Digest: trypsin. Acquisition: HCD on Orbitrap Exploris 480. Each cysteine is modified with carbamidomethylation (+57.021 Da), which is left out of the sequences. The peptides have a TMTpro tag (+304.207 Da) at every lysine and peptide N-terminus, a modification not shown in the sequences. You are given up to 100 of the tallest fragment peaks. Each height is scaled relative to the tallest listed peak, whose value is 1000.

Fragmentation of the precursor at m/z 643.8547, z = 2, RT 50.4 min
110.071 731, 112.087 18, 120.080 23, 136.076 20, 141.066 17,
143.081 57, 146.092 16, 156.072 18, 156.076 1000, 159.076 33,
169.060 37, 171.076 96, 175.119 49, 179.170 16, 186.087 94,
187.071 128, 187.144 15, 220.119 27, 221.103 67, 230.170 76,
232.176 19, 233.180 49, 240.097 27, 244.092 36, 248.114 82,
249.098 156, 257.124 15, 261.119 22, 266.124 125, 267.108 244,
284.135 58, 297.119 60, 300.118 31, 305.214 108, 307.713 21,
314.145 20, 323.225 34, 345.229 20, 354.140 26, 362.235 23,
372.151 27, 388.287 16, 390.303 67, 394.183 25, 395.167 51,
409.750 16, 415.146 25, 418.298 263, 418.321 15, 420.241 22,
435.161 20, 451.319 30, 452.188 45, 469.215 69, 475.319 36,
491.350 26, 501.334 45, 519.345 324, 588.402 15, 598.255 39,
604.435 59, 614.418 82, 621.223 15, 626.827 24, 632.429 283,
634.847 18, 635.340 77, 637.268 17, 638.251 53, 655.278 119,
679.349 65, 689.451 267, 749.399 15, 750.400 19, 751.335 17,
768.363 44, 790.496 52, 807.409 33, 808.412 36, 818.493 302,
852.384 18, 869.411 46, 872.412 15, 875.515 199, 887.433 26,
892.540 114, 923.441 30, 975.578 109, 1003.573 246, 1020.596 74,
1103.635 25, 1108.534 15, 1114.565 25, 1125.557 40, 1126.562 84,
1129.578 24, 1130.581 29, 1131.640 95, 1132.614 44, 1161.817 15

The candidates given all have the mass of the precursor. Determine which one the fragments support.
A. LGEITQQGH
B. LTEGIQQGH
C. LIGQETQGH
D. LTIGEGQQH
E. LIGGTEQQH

D. How many b and y ions does each candidate match? 7 for A, 8 for B, 5 for C, 15 for D and 8 for E.

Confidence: 99%
Fragment annotation: 156.076 (y1), 284.135 (y2), 469.215 (y4), 598.255 (y5), 655.278 (y6), 768.363 (y7), 869.411 (y8), 418.298 (b1), 519.345 (b2), 632.429 (b3), 689.451 (b4), 818.493 (b5), 875.515 (b6), 1003.573 (b7), 1131.640 (b8), 266.124 (y2-H2O), 267.108 (y2-NH3), 394.183 (y3-H2O), 395.167 (y3-NH3), 452.188 (y4-NH3), 637.268 (y6-H2O), 638.251 (y6-NH3), 751.335 (y7-NH3), 852.384 (y8-NH3), 501.334 (b2-H2O), 614.418 (b3-H2O), 390.303 (a1), 491.350 (a2), 604.435 (a3), 790.496 (a5), 975.578 (a7), 1103.635 (a8), 634.847 (precursor-H2O^2+), 635.340 (precursor-NH3^2+), 159.076 (GE-CO internal), 169.060 (GE-H2O internal), 186.087 (GQ internal), 187.071 (GE internal), 244.092 (GEG internal), 257.124 (QQ internal), 314.145 (GQQ internal), 372.151 (GEGQ internal), 110.071 (immonium H), 305.214 (intact tag)